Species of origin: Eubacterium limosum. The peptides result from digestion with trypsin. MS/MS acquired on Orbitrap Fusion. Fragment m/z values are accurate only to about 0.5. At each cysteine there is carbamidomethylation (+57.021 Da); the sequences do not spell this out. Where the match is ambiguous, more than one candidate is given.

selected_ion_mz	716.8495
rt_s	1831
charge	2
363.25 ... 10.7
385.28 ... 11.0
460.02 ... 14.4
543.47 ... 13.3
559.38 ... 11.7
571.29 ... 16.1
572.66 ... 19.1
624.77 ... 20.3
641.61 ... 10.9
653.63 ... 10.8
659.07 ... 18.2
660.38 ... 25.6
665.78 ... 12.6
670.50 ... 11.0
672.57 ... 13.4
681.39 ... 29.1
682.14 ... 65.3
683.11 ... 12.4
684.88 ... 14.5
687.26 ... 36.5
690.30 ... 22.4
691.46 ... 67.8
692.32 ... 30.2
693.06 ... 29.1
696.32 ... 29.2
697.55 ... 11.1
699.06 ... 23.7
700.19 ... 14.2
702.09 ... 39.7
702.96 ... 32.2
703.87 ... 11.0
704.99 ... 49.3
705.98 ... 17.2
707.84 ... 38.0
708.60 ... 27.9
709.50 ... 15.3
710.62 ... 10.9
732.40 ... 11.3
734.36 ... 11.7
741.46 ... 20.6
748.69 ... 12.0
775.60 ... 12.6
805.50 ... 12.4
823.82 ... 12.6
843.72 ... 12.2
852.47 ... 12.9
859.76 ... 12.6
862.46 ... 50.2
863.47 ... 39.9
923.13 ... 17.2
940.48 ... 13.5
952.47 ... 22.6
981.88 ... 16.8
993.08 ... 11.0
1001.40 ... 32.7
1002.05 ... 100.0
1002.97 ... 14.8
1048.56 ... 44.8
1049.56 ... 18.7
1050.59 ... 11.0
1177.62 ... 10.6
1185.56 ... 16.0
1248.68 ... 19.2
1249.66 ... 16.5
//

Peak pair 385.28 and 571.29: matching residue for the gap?
For a gap of 186.01, the match is tryptophan (W), with residue mass 186.08.

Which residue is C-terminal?
It is lysine (K).

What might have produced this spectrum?
IAAEWGIEEADTK
Estimated confidence: very strong
Other possibilities: nothing close

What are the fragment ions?
363.25 is y3, 692.32 is y6, 805.50 is y7, 862.46 is y8, 1048.56 is y9, 1177.62 is y10, 1248.68 is y11, 660.38 is y12++, 385.28 is b4, 571.29 is b5, 741.46 is b7, 1185.56 is b11, 852.47 is b8-H2O, 707.84 is precursor-H2O++, 1049.56 is y9 isotope, 1249.66 is y11 isotope

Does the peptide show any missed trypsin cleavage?
None present.